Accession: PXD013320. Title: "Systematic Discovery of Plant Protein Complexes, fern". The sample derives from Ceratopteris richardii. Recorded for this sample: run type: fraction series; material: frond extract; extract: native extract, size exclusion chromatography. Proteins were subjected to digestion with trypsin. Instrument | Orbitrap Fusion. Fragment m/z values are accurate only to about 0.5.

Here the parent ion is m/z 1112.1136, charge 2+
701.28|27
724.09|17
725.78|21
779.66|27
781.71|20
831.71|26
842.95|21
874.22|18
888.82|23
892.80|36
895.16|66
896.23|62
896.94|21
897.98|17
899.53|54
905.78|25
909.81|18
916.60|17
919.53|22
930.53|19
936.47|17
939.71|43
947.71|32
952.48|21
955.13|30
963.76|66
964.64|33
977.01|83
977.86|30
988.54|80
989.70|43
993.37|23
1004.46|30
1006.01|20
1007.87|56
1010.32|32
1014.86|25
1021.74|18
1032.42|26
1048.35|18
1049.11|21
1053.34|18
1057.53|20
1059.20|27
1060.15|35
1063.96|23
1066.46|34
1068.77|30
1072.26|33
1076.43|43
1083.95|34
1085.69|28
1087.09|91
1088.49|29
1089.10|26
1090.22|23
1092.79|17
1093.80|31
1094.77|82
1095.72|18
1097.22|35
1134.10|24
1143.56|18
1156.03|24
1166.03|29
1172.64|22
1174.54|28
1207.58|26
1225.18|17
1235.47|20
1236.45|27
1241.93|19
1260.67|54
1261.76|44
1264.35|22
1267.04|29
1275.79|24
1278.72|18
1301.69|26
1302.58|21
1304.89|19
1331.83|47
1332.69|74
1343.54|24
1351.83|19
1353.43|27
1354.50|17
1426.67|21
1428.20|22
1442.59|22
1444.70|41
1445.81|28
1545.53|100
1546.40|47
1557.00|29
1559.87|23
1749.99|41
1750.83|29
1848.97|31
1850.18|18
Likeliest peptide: ALLEPAALIASNAGTEGAVVVEK
Estimated probability: 90%
Alternative assignments: none found
Modifications: none; Molecular formula: C98H167N25O33; Calculated mass: 2222.2158 Da; Precursor mass error: -1.4 ppm; Bonds covered: 7 of 22; Neutral mass: 2222.213 Da; Stretches of unproven order: A1-L8, S11-A13, G14-E16, G17-V19, V21-K23
Annotated peaks:
701.28,y7
988.54,y10
1260.67,y13
1331.83,y14
1444.70,y15
892.80,b9
1749.99,b19
1848.97,b20
1275.79,b14-NH3
779.66,b8 or y16^2+
963.76,b10 or y20^2+
989.70,y10 isotope
1261.76,y13 isotope
1445.81,y15 isotope
1750.83,b19 isotope